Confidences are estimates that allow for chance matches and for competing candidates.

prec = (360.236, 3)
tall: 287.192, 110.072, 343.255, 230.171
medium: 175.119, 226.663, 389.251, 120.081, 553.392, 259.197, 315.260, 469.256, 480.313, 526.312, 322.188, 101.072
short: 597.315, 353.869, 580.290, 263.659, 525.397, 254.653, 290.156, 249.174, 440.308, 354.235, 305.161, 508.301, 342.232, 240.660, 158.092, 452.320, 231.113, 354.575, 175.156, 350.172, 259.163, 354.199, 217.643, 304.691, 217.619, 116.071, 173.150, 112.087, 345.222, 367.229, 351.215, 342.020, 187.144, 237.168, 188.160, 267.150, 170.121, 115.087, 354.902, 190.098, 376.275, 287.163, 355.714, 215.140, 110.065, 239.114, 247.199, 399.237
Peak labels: 175.119 y1 +R, 389.251 y3 +TL, 526.312 y4 +H, 263.659 y4++, 343.255 b1 +(+229.16)-L, 440.308 b2 +P, 553.392 b3 +L, 158.092 y1-NH3, 508.301 y4-H2O, 254.653 y4-H2O++, 315.260 a1, 525.397 a3, 354.235 precursor-H2O+++, 187.144 internal-TL-CO, 215.140 internal-TL, 239.114 internal-HT, 110.072 imm H, 112.087 imm R-NH3, 230.171 whole tag
Match: (+229.16)-LPLHTLR
Posterior probability: 80%
Other candidates: (+229.16)-LPIHTLR [10%]
These differ only by I and L, which have the same mass.
Precursor neutral mass: 1077.686 Da

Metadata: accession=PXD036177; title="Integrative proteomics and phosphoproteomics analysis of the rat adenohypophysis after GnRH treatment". The sample comes from Rattus norvegicus. The sample: material: adenohypophysis; multiplexed conditions: negative control and GnRH (gonadorelin) treated. Proteins were cut into peptides with trypsin. Instrument: Q Exactive HF; fragmentation: HCD.